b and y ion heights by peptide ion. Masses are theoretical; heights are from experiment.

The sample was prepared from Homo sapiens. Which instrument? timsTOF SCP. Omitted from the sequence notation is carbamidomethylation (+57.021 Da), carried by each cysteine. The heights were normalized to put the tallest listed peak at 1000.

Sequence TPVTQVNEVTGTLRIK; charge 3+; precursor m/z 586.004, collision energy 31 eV
344.229[903] [y6^2], 416.298[404] [y3], 527.282[438] [b5], 565.830[1000] [y10^2], 626.351[772] [b6], 630.430[175] [y5]
687.451[895] [y6], 729.917[649] [y13^2], 740.394[912] [b7], 779.452[395] [y14^2], 788.499[895] [y7], 869.436[781] [b8]
887.567[518] [y8]

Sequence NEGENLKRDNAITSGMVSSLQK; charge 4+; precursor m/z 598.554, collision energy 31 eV
244.093[802] [b2], 275.171[488] [y2], 388.255[494] [y3], 475.287[685] [y4], 544.200[56] [b5], 562.320[401] [y5]
585.779[994] [b10^2], 668.350[729] [y13^2], 792.428[1000] [y7], 924.504[327] [y17^2], 936.482[198] [y9]

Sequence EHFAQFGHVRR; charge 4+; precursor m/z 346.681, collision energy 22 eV
267.109[845] [b2], 284.177[456] [y4^2], 312.688[1000] [y5^2], 386.222[679] [y6^2], 414.177[471] [b3], 430.288[430] [y3]
450.252[601] [y7^2], 485.214[456] [b4], 613.273[435] [b5]

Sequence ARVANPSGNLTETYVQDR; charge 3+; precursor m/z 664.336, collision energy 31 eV
398.251[645] [b4], 418.204[785] [y3], 506.241[1000] [y8^2], 512.294[664] [b5], 517.273[944] [y4], 541.291[1000] [b11^2]
680.336[710] [y5], 781.384[467] [y6], 867.443[505] [b9], 882.432[991] [y16^2], 1011.474[448] [y8]

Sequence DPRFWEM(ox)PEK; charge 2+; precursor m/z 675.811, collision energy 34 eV
276.155[597] [y2], 373.208[1000] [y3], 520.244[768] [y4], 649.286[589] [y5], 702.336[512] [b5], 982.434[349] [y7]

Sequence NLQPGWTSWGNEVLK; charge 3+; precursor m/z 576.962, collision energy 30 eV
228.134[118] [b2], 260.197[838] [y2], 359.265[517] [y3], 488.308[527] [y4], 602.351[296] [y5], 687.346[1000] [y12^2]
751.375[409] [y13^2]